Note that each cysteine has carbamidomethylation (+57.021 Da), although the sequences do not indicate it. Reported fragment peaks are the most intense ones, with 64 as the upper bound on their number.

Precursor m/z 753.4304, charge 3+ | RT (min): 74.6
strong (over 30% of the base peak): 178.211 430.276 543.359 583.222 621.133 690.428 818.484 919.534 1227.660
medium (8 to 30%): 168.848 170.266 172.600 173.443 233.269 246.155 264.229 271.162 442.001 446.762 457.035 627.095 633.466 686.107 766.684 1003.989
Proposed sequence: LLKLEDLAGASDITQFLAIAR 0.90
Intensity explained: 36%
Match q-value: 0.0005
Protein's organism: Mycolicibacterium smegmatis
Interpreted peaks: 246.155 = y2; 430.276 = y4; 543.359 = y5; 690.428 = y6; 818.484 = y7; 919.534 = y8

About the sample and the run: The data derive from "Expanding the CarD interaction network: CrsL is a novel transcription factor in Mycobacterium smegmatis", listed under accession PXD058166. The sample analysed here came from Mycolicibacterium smegmatis. The proteins underwent trypsin digestion. The mass spectrometer used was Orbitrap Fusion Lumos, with HCD as the fragmentation method.